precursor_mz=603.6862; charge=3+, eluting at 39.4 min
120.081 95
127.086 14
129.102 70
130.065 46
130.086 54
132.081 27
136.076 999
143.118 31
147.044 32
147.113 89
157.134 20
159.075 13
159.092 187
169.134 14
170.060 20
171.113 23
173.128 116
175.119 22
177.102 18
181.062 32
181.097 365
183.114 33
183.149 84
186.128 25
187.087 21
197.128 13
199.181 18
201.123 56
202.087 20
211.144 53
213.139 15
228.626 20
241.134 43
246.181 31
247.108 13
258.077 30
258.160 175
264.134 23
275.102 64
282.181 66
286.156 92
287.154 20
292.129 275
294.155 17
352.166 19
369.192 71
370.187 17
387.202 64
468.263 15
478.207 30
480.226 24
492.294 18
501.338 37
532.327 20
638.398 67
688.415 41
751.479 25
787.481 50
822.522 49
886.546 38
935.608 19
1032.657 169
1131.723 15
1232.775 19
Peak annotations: [(147.113, "y1 +K"), (246.181, "y2 +V"), (173.128, "y3(2+) +V"), (501.338, "y5 +GV"), (638.398, "y6 +H"), (751.479, "y7 +I"), (822.522, "y8 +A"), (935.608, "y9 +L"), (1032.657, "y10 +P"), (1131.723, "y11 +V"), (1232.775, "y12 +T"), (292.129, "b2 +YQ"), (478.207, "b3 +W"), (129.102, "y1-18"), (130.086, "y1-17"), (275.102, "b2-17"), (264.134, "a2"), (169.134, "VP-28 internal"), (183.114, "VT-18 internal"), (183.149, "PL-28 internal"), (197.128, "VP internal"), (201.123, "VT internal"), (211.144, "PL internal"), (258.160, "WV-28 internal"), (282.181, "PLA internal"), (286.156, "WV internal"), (294.155, "HGV internal"), (369.192, "WVT-18 internal"), (387.202, "WVT internal"), (532.327, "PLAIH internal"), (136.076, "immonium Y"), (159.092, "immonium W")]
What it could be:
1. YQWVTVPLAIHGVVVK	99%
Modified residues: none
Neutral mass: 1808.037 Da
Order not fixed by the main ion series: Y1-Q2, G12-V13

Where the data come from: Enzyme used for proteolysis: trypsin. Acquisition: HCD on Q Exactive HF.